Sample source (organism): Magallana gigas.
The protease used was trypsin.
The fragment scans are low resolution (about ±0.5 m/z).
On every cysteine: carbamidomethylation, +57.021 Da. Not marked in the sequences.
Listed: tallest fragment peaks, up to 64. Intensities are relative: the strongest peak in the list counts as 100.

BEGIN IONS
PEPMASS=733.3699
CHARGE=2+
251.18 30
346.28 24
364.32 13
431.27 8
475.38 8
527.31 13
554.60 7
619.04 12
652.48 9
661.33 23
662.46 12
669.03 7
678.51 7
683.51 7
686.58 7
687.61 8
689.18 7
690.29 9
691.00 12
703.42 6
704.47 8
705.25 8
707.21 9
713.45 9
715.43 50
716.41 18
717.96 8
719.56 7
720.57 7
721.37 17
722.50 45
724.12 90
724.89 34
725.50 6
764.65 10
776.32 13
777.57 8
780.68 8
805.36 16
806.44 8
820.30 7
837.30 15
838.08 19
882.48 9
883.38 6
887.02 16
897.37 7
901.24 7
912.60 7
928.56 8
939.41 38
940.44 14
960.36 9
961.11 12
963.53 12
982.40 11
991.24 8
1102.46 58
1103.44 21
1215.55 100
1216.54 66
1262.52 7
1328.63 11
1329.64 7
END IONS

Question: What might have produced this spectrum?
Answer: HLLYYDGETVAGK
P(correct): 0.99

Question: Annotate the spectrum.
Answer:
y11 1215.55
parent-18^2 724.12
y11+i 1216.54
y10 1102.46
y9 939.41
b2 251.18
b3-18 346.28
y7 661.33
y10+i 1103.44
b6 805.36
y9+i 940.44
b4 527.31
y8 776.32
b3 364.32
y7+i 662.46
y12 1328.63
b5 690.29
b6+i 806.44
y5 475.38
b11 1262.52
y12+i 1329.64

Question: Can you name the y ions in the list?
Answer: y5, y7, y8, y9, y10, y11 and y12.

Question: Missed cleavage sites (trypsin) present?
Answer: No site was missed.

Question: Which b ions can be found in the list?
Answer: b2, b3, b4, b5, b6 and b11.